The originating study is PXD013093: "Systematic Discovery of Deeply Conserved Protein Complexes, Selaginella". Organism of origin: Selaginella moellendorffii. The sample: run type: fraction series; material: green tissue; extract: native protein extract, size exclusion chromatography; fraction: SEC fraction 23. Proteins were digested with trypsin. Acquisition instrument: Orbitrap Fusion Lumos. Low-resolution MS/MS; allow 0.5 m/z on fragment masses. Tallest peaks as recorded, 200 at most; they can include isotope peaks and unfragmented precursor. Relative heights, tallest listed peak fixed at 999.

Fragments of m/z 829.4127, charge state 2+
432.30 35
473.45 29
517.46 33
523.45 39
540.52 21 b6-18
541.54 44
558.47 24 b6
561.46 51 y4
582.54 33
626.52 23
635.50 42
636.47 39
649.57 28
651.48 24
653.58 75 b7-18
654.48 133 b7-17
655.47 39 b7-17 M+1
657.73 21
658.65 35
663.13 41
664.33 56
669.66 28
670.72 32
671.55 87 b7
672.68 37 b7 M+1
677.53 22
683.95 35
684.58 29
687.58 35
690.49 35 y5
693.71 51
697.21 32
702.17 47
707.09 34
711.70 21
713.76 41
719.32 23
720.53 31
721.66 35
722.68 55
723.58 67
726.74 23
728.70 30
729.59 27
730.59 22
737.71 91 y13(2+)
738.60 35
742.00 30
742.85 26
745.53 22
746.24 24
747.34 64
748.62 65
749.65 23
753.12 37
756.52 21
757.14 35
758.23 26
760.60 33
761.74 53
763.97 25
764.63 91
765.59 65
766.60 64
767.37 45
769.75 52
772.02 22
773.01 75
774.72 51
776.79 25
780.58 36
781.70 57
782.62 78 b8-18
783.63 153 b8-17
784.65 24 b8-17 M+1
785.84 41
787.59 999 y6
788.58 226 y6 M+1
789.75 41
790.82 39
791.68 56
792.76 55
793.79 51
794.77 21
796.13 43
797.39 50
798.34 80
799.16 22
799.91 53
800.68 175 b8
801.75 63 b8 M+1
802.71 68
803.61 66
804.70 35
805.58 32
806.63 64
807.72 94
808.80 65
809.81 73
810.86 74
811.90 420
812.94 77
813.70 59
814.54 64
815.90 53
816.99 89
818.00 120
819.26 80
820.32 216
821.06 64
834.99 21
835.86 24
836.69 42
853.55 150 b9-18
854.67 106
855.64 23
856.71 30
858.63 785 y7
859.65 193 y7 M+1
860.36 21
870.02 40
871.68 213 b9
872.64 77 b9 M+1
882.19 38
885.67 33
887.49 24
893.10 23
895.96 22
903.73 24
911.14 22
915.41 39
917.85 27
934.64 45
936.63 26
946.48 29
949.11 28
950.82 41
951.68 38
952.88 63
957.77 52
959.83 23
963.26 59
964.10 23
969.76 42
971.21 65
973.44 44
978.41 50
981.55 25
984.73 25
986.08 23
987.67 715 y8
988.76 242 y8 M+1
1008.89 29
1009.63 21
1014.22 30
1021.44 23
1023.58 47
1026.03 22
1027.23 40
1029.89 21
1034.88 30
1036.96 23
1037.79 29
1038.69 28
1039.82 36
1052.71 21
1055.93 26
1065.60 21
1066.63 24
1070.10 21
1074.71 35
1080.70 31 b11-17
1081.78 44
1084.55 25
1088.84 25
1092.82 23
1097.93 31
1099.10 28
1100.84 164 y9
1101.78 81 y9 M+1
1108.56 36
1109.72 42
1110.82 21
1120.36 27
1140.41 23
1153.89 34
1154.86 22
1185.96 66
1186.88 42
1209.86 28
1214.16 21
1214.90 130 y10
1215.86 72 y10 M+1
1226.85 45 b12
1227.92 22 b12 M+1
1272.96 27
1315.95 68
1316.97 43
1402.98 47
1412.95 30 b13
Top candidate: LAASTNLEAPEEWAR (99%)
Mods: none; Calculated monoisotopic mass: 1656.8107 Da; Precursor mass error: +0.1 ppm; Matched intensity: 42%; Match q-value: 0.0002; Residues whose order the peaks leave open: L1-A2, A3-T5, A14-R15